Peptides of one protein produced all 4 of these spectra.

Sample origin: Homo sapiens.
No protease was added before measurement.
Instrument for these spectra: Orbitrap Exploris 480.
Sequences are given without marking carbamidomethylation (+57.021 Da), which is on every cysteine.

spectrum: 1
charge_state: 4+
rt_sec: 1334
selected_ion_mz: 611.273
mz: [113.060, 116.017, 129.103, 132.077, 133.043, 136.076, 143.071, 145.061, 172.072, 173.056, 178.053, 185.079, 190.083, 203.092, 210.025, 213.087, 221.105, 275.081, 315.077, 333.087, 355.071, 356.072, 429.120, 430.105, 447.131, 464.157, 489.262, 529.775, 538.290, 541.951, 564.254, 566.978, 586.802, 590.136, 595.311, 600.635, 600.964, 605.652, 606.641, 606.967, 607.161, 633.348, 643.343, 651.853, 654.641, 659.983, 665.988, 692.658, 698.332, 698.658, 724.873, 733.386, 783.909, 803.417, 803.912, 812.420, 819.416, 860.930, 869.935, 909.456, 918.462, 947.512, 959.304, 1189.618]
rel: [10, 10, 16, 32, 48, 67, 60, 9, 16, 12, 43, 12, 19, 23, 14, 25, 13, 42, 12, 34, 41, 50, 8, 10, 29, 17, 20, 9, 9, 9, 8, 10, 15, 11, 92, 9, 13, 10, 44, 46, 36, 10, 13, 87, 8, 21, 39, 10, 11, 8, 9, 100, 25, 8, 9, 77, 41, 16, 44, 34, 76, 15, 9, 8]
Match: DGCNCPDGTYLNQKGECVRKA [very high, 99%]
Marked peaks: 633.348: y5; 819.416: y7 +GE; 947.512: y8 +K; 538.290: y9^2+ +Q; 1189.618: y10 +N; 595.311: y10^2+; 651.853: y11^2+ +L; 733.386: y12^2+ +Y; 489.262: y12^3+; 783.909: y13^2+ +T; 812.420: y14^2+ +G; 541.951: y14^3+; 869.935: y15^2+ +D; 918.462: y16^2+ +P; 665.988: y17^3+ +C; 173.056: b2 +DG; 333.087: b3 +C; 447.131: b4 +N; 607.161: b5 +C; 529.775: y9-NH3^2+; 586.802: y10-NH3^2+; 643.343: y11-NH3^2+; 724.873: y12-NH3^2+; 803.417: y14-H2O^2+; 803.912: y14-NH3^2+; 860.930: y15-H2O^2+; 909.456: y16-H2O^2+; 315.077: b3-H2O; 429.120: b4-H2O; 430.105: b4-NH3; 590.136: b5-NH3; 959.304: b9-H2O; 145.061: a2; 213.087: internal PD; 275.081: internal CN; 133.043: immonium C(cam); 136.076: immonium Y

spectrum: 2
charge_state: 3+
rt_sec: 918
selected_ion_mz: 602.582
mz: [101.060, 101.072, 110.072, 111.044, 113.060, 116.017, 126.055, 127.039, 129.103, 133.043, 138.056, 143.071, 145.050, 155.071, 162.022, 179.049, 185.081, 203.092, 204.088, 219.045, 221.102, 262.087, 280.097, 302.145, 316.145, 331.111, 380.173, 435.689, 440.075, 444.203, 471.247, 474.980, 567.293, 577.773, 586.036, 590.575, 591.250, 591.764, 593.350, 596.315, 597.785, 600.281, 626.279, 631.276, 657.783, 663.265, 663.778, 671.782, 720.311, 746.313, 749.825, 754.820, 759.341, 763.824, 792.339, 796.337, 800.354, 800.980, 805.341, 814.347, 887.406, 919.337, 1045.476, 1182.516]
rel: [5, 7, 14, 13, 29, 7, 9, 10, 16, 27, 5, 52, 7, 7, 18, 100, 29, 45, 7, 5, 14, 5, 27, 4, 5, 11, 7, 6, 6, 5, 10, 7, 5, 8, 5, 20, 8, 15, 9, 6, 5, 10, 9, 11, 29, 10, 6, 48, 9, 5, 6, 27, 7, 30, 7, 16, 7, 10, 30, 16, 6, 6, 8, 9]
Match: GRWACQQGTHCPSTC [very high, 99%]
Marked peaks: 179.049: y1 +C; 280.097: y2 +T; 919.337: y8; 471.247: b4; 631.276: b5 +C; 316.145: b5^2+; 759.341: b6 +Q; 380.173: b6^2+; 887.406: b7 +Q; 444.203: b7^2+; 1045.476: b9 +GT; 1182.516: b10 +H; 591.764: b10^2+; 671.782: b11^2+ +C; 720.311: b12^2+ +P; 763.824: b13^2+ +S; 814.347: b14^2+ +T; 262.087: y2-H2O; 435.689: b7-NH3^2+; 663.265: b11-NH3^2+; 754.820: b13-H2O^2+; 805.341: b14-H2O^2+; 101.072: immonium Q; 110.072: immonium H; 133.043: immonium C(cam)

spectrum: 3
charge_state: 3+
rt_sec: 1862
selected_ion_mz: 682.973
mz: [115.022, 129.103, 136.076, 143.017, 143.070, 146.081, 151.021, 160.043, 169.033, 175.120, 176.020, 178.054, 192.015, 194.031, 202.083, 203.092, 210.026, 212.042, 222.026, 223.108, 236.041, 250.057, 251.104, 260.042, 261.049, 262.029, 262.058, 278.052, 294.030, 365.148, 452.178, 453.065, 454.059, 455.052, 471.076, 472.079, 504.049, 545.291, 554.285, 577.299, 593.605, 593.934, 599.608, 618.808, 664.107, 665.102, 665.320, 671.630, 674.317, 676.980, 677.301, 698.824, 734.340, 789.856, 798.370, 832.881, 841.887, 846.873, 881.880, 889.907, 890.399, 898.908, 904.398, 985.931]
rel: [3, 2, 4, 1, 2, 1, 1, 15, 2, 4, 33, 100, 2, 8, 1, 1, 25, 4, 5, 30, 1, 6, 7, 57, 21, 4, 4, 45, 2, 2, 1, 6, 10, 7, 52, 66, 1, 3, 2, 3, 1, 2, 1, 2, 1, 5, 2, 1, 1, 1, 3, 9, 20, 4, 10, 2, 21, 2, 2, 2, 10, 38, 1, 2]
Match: SYNSQACERTCLSLSDR [very high, 99%]
Marked peaks: 175.120: y1 +R; 577.299: y5; 554.285: y9^2+; 618.808: y10^2+ +E; 698.824: y11^2+ +C; 734.340: y12^2+ +A; 798.370: y13^2+ +Q; 841.887: y14^2+ +S; 898.908: y15^2+ +N; 599.608: y15^3+; 251.104: b2 +SY; 365.148: b3 +N; 452.178: b4 +S; 789.856: y13-NH3^2+; 832.881: y14-H2O^2+; 889.907: y15-H2O^2+; 890.399: y15-NH3^2+; 223.108: a2; 677.301: p-NH3^3+; 136.076: immonium Y

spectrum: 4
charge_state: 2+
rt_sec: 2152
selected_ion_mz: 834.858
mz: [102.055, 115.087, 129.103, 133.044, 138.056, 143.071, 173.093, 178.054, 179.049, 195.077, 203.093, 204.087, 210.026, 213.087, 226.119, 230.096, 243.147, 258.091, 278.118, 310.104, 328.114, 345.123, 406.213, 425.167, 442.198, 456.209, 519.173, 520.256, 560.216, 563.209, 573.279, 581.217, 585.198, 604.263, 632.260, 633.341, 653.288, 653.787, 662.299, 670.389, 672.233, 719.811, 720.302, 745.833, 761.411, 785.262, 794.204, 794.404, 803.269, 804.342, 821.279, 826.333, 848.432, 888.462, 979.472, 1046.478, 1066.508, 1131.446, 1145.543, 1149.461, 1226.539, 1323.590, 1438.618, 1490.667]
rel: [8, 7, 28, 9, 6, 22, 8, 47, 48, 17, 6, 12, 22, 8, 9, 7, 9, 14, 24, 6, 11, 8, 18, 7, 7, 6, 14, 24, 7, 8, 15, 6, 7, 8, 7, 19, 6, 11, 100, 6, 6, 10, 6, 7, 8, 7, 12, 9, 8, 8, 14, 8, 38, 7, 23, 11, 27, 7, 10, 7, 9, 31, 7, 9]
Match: ETDPCSMSQLNKVC [very high, 99%]
Marked peaks: 179.049: y1 +C; 278.118: y2 +V; 406.213: y3 +K; 520.256: y4 +N; 633.341: y5 +L; 848.432: y7 +SQ; 979.472: y8 +M; 1066.508: y9 +S; 1226.539: y10 +C; 1323.590: y11 +P; 662.299: y11^2+; 1438.618: y12 +D; 719.811: y12^2+; 821.279: b7; 1149.461: b10 +SQL; 1490.667: b13 +NKV; 745.833: b13^2+; 653.288: y11-H2O^2+; 653.787: y11-NH3^2+; 213.087: b2-H2O; 328.114: b3-H2O; 425.167: b4-H2O; 585.198: b5-H2O; 672.233: b6-H2O; 803.269: b7-H2O; 1131.446: b10-H2O; 102.055: a1; 230.096: internal PC-CO; 243.147: internal NK; 258.091: internal PC; 345.123: internal PCS; 133.044: immonium C(cam)

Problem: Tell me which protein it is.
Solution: Mucin-6 (MUC6, Q6W4X9).